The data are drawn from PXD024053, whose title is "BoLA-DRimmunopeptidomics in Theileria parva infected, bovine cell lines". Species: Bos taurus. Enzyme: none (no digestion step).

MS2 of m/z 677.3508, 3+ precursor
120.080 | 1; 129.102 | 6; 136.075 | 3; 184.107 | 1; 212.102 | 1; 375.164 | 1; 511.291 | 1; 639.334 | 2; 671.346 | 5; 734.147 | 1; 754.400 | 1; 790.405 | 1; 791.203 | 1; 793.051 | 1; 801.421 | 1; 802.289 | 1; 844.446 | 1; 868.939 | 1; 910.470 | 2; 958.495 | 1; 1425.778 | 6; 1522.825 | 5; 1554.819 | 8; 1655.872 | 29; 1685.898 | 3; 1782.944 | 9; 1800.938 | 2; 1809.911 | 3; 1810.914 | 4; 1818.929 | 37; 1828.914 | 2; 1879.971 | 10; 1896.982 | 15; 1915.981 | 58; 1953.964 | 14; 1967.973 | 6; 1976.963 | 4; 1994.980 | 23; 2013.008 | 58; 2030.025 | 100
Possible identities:
1) NPYTEFKEFSRKQIKD (0.90)
Modifications: none | Theoretical neutral mass: 2029.0269 Da | Intensity explained: 65% | Cleavages seen: 7 of 15 | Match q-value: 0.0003 | From protein: EF-hand domain-containing protein D2 (EFHD2, A5D7A0) | Protein positions: 83-98
Labelled peaks: 511.29 is y8(2+) | 1425.78 is y11 | 1554.82 is y12 | 1655.87 is y13 | 1818.93 is y14 | 1915.98 is y15 | 958.50 is y15(2+) | 639.33 is y15(3+) | 212.10 is b2 | 375.16 is b3 | 1896.98 is b15 | 1879.97 is b15-NH3 | 184.11 is a2 | 671.35 is p-H2O(3+) | 2030.03 is p | 120.08 is Imm-F | 136.08 is Imm-Y